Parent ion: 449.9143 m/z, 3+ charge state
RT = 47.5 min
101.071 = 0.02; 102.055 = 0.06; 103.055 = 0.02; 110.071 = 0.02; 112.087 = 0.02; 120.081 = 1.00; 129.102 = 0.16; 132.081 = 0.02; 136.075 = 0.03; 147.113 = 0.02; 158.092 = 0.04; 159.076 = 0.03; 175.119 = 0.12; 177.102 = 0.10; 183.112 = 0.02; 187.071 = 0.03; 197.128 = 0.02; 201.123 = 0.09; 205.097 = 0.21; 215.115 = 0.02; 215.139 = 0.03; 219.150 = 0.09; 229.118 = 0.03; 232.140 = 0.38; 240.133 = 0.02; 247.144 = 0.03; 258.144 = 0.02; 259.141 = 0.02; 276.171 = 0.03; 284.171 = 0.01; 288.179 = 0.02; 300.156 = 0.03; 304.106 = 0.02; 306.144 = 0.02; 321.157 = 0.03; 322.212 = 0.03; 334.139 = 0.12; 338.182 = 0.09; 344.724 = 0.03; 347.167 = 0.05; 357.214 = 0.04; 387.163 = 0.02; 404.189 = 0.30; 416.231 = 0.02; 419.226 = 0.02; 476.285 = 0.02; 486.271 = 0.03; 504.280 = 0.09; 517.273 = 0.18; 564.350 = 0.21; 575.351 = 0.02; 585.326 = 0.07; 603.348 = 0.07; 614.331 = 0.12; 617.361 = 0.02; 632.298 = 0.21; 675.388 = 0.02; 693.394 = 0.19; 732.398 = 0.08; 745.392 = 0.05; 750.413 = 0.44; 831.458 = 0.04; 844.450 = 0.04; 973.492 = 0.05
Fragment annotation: imm F = 120.081 | y(2)+ = 232.140 | y(4)+ = 404.189 | y(6)+ = 632.298 | y(5)+ = 517.273 | y(1)+ = 175.119 | b(4)+ = 504.280 | internal EV-CO = 201.123 | a(2)+ = 219.150 | b(5)+ = 603.348 | imm E = 102.055 | y(3)+ = 347.167 | y(9)+ = 973.492 | b(7)+ = 831.458 | y(8)+ = 844.450 | internal KEV = 357.214 | y(1)-NH3+ = 158.092 | internal FK = 276.171 | internal EV = 229.118 | b(2)+ = 247.144 | b(4)-H2O+ = 486.271 | internal KE = 258.144 | y(2)-NH3+ = 215.115 | a(4)+ = 476.285 | y(5)++ = 259.141 | a(5)+ = 575.351 | internal KE-H2O = 240.133 | y(4)-NH3+ = 387.163 | b(7)++ = 416.231 | imm R-NH3 = 112.087
ID: VFKEVIDLGDGR, probability 0.99
Formula: C60H98N16O19 | Precursor mass error: +1.2 ppm | Bond coverage: 10 of 11 | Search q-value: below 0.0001 | Precursor neutral mass: 1346.721 Da | Order not fixed by the main ion series: V1-F2

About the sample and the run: The sample analysed here came from Maribacter sp. MAR_2009_72. Experimental condition: strain: MAR_2009_72 (DSM 29384); material: cells; medium: HaHa_100V with 0.3 g/L casamino acids; treatment: galactose; dose: 2 g/L; time: harvest at OD600 0.25. Protein digestion was performed with trypsin. Run on Q Exactive HF, fragmented with HCD.